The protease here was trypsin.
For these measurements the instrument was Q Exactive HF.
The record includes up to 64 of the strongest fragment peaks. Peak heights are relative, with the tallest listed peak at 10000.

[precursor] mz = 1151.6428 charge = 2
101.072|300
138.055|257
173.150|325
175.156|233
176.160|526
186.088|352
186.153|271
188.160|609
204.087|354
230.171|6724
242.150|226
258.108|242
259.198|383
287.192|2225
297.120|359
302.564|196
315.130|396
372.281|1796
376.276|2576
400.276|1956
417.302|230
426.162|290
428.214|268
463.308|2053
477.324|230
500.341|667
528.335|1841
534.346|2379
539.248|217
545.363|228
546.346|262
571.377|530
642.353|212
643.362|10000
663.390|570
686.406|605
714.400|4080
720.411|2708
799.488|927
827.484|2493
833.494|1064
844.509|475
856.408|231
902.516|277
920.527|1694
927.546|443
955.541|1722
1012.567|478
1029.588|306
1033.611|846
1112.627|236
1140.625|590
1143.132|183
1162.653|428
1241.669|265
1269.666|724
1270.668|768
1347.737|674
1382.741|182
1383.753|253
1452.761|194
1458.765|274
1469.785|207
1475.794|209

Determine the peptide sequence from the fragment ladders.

The precursor ion (m/z 1151.6428, charge 2+) has a neutral mass of 2301.271 Da.

y ions, from the C-terminus, starting at water plus a proton (19.018):
y1 376.276: +357.258 = K(+229.16)
y2 463.308: +87.032 = S
y3 534.346: +71.038 = A
y4 663.390: +129.044 = E
y5 720.411: +57.021 = G
y6 833.494: +113.083 = L/I
y7 920.527: +87.033 = S
y8 1033.611: +113.084 = L/I
y9 1162.653: +129.042 = E
y11 1347.737: +185.084 = a gap that may be A + N, or G + Q (this step gives no order)
y12 1475.794: +128.057 = Q
Interval from the last y ion to the full peptide (MH+): 826.48 = a stretch that the mass alone does not identify

b ions read from the N-terminal end; the starting point is a proton (1.007):
b1 287.192: +286.185 = G with the terminal +229.16
b2 400.276: +113.084 = L/I
b3 528.335: +128.059 = Q
b4 643.362: +115.027 = D
b5 714.400: +71.038 = A
b6 827.484: +113.084 = L/I
b7 955.541: +128.057 = Q
b8 1012.567: +57.026 = G
b9 1140.625: +128.058 = Q
b10 1269.666: +129.041 = E
b11 1382.741: +113.075 = L/I
b12 1469.785: +87.044 = S

[+229.1629]-GLQDALQGQELSLGEASK[+229.1629] is the matched peptide, and its calculated mass is 2301.258 Da. The masses do not tell L from I, so that choice is not read from the ladders.

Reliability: 0.99
Explained peaks: 101.072 = immonium Q; 186.088 = int(QG); 230.171 = cleaved tag; 242.150 = int(LQ); 258.108 = int(QE); 259.198 = a1; 287.192 = b1; 315.130 = int(QDA); 372.281 = a2; 376.276 = y1; 400.276 = b2; 428.214 = int(LQDA); 463.308 = y2; 500.341 = a3; 528.335 = b3; 534.346 = y3; 643.362 = b4; 663.390 = y4; 686.406 = a5; 714.400 = b5; 720.411 = y5; 799.488 = a6; 827.484 = b6; 833.494 = y6; 902.516 = y7-H2O; 920.527 = y7; 927.546 = a7; 955.541 = b7; 1012.567 = b8; 1033.611 = y8; 1112.627 = a9; 1140.625 = b9; 1143.132 = p-NH3^2+; 1162.653 = y9; 1241.669 = a10; 1269.666 = b10; 1270.668 = b10 isotope; 1347.737 = y11; 1382.741 = b11; 1383.753 = b11 isotope; 1452.761 = b12-NH3; 1458.765 = y12-NH3; 1469.785 = b12; 1475.794 = y12